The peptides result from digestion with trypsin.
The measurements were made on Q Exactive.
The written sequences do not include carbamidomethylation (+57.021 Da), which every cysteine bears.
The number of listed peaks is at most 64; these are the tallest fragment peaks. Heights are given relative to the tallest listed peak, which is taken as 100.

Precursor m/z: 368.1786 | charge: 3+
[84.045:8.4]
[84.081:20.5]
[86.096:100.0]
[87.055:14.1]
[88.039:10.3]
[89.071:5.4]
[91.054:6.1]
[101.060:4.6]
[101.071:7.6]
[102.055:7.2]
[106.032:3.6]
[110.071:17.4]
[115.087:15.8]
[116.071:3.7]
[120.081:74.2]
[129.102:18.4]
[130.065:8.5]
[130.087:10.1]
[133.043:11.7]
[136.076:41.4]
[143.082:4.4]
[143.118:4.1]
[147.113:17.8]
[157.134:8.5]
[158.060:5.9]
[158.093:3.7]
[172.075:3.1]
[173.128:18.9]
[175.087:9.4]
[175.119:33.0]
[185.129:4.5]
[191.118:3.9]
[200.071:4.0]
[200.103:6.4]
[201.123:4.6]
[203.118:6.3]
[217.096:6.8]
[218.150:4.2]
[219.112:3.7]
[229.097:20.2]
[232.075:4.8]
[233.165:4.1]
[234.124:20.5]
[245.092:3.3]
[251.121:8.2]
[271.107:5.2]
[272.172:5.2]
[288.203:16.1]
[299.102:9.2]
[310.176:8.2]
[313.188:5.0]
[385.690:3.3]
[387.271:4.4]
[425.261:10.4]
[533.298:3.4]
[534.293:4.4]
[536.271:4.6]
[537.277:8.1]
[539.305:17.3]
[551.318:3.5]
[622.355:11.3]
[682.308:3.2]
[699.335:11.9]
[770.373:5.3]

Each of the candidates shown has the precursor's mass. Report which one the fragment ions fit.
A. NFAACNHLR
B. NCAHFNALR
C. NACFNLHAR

Candidate A. How many b and y ions does each candidate match? 7 for A, 2 for B and 1 for C.

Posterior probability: 99%
Labelled peaks: imm. L/I at 86.096, a1 at 87.055, imm. H at 110.071, int AA-CO at 115.087, imm. F at 120.081, imm. C(cam) at 133.043, int AA at 143.082, y1-NH3 at 158.093, y1 at 175.119, int FA-CO at 191.118, int FA at 219.112, int AC at 232.075, a2 at 234.124, b2-NH3 at 245.092, y2 at 288.203, y6++ at 385.690, y3 at 425.261, y4 at 539.305, y5-NH3 at 682.308, y5 at 699.335, y6 at 770.373